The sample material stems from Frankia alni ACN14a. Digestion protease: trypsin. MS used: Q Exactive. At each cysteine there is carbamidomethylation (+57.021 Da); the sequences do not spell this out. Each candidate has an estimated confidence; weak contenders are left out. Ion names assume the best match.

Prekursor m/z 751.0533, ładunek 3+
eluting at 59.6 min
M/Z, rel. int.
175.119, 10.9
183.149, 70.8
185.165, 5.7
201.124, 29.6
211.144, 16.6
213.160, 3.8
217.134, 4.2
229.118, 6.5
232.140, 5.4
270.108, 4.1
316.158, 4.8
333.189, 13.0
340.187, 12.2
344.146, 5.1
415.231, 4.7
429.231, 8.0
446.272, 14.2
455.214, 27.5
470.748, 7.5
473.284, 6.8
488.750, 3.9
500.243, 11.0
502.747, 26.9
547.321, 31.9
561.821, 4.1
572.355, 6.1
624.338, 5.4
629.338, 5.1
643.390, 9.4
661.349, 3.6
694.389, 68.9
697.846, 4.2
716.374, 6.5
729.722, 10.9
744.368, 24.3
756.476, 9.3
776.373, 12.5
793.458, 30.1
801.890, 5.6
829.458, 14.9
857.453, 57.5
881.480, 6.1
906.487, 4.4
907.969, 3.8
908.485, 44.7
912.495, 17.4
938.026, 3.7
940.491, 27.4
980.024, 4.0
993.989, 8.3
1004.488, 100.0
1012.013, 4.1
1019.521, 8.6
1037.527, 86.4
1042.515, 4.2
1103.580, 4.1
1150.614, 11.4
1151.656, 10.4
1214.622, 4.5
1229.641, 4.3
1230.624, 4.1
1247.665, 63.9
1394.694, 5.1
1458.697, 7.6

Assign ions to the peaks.
175.119 (y1), 232.140 (y2), 333.189 (y3), 446.272 (y4), 547.321 (y5), 694.389 (y6), 793.458 (y7), 908.485 (y8), 1037.527 (y9), 1150.614 (y10), 1247.665 (y11), 624.338 (y11^2), 1394.694 (y12), 1012.013 (y17^2), 229.118 (b2), 344.146 (b3), 500.243 (b4), 744.368 (b6), 857.453 (b7), 429.231 (b7^2), 1004.488 (b8), 502.747 (b8^2), 1214.622 (b10), 1458.697 (b12), 1019.521 (y9-H2O), 980.024 (y17-CH4SO^2), 940.491 (b8-CH4SO), 201.124 (a2), 716.374 (a6), 829.458 (a7), 729.722 (prec-CH4SO^3), 183.149 (PI-CO internal), 211.144 (PI internal), 340.187 (PIE internal), 455.214 (PIED internal)

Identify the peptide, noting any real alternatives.
DIDRPFLM(+15.99)PIEDVFTITGR - 0.99